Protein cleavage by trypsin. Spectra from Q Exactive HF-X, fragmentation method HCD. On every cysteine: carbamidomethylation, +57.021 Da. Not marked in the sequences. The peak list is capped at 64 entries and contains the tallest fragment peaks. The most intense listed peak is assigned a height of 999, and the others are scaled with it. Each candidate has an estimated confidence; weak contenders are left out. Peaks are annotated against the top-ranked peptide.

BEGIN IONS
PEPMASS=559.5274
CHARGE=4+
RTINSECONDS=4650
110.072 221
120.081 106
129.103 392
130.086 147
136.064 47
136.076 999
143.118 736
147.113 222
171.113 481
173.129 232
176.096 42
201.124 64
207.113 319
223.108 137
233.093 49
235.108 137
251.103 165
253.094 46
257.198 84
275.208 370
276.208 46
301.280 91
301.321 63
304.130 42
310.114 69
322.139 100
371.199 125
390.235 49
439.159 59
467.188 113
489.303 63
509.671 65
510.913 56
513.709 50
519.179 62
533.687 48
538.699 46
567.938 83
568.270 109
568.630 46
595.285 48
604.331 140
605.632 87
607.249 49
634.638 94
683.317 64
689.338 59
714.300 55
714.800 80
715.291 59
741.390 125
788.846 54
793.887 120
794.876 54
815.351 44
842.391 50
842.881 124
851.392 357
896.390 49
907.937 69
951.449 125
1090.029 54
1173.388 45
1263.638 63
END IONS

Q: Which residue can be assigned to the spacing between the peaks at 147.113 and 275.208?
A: That is a gap of 128.095, so it matches lysine (K) (residue mass 128.095).

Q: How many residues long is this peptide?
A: It contains 19 residues.

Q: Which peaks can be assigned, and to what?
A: 110.072 -> Imm-H, 120.081 -> Imm-F, 129.103 -> y1-H2O, 130.086 -> y1-NH3, 136.076 -> Imm-Y, 143.118 -> a2, 147.113 -> y1, 171.113 -> b2, 173.129 -> internal SL-CO, 201.124 -> internal SL, 207.113 -> internal AY-CO, 223.108 -> internal YS-CO, 233.093 -> internal YS-H2O, 235.108 -> internal AY, 251.103 -> internal YS, 253.094 -> internal HD, 257.198 -> y2-H2O, 275.208 -> y2, 304.130 -> internal AYS-H2O, 310.114 -> internal N[Deamidated]GH, 322.139 -> internal AYS, 371.199 -> y6++, 390.235 -> y3, 439.159 -> internal N[Deamidated]GHE, 467.188 -> internal HDVN[Deamidated], 489.303 -> y4, 567.938 -> y14+++, 568.270 -> y14+++ 13C, 604.331 -> y5, 605.632 -> y15+++, 634.638 -> y16+++, 741.390 -> y6, 793.887 -> y13++, 842.391 -> y14-H2O++, 842.881 -> y14-NH3++, 851.392 -> y14++, 907.937 -> y15++, 951.449 -> y16++, 1263.638 -> y10

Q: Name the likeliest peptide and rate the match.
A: VAYSLN[Deamidated]GHEFDFIHDVN[Deamidated]KK
P(correct): 98%

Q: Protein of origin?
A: Lactadherin (MFGE8, Q08431), residues 160 to 178.

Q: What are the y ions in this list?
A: y1, y2, y3, y4, y5, y6, y10, y13, y14, y15 and y16.

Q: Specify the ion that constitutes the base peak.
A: The signal at m/z 136.076 is annotated Imm-Y: the immonium ion of tyrosine.

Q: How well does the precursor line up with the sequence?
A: A theoretical m/z of 559.5234 puts the error at +7.2 ppm.